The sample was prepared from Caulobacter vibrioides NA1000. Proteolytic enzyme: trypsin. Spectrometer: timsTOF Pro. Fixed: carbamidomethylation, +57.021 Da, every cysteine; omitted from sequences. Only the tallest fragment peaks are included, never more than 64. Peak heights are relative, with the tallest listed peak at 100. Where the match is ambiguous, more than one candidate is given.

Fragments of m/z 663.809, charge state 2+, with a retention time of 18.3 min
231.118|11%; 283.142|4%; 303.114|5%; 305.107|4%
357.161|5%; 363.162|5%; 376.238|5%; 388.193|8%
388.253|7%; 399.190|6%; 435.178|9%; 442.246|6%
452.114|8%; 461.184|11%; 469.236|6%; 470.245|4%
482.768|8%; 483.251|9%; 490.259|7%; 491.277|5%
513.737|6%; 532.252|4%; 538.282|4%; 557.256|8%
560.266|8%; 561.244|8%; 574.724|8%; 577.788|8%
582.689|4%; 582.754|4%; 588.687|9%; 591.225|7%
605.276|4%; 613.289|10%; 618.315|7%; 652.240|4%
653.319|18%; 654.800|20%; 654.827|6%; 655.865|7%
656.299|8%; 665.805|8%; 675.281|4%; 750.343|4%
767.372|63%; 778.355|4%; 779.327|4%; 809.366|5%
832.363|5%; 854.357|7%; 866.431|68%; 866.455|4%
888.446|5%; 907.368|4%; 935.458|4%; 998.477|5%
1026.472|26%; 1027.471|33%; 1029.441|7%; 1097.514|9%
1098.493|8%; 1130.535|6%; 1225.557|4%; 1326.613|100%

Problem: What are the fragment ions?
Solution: 490.259 -> y4; 653.319 -> y5; 767.372 -> y6; 866.431 -> y7; 1026.472 -> y8; 513.737 -> y8(2+); 1097.514 -> y9; 1225.557 -> y11; 613.289 -> y11(2+); 461.184 -> b5; 750.343 -> y6-NH3; 283.142 -> b4-H2O; 654.800 -> p-H2O(2+); 1326.613 -> p; 303.114 -> int AAC; 1027.471 -> y8 iso1

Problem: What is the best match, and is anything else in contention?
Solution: {"TGAACVNYDTVR": "99%"}